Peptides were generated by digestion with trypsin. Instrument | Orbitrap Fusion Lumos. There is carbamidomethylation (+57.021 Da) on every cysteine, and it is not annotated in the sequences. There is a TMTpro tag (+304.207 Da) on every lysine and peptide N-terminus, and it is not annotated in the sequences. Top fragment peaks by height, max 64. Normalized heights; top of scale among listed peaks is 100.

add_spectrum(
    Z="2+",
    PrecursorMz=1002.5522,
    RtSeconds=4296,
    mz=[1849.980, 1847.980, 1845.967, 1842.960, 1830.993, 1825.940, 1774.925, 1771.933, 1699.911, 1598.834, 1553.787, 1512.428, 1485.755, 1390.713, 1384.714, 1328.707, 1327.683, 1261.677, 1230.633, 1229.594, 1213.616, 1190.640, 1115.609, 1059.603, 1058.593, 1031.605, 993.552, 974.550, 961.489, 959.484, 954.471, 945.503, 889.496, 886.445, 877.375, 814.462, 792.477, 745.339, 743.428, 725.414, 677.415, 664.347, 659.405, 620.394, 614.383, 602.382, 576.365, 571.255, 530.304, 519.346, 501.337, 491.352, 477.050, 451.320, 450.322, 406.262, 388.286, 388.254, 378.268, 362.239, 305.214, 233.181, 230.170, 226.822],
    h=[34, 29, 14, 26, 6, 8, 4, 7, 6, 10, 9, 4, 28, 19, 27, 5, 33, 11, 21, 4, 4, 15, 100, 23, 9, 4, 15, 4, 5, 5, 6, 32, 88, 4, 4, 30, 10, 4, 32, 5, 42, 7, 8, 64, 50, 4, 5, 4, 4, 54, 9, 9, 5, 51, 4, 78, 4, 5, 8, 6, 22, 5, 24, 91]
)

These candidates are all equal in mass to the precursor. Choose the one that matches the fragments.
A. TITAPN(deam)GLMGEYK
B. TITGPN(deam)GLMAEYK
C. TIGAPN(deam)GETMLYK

B fits best. The number of matched b and y ions is 12 for A, 23 for B and 9 for C.

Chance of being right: 0.99
Identified fragments:
ion	m/z
whole tag	305.214
a1	378.268
b1	406.262
y1	451.320
a2	491.352
b2-H2O	501.337
b2	519.346
b3-H2O	602.382
y2	614.383
b3	620.394
b4-H2O	659.405
y9²⁺	664.347
b4	677.415
y3-H2O	725.414
y3	743.428
y4	814.462
b6	889.496
y5	945.503
prec-H2O²⁺	993.552
a8	1031.605
y6	1058.593
b8	1059.603
y7	1115.609
b9	1190.640
y8-NH3	1213.616
y8	1230.633
b10	1261.677
y9	1327.683
y10	1384.714
b11	1390.713
y11	1485.755
b12	1553.787
y12	1598.834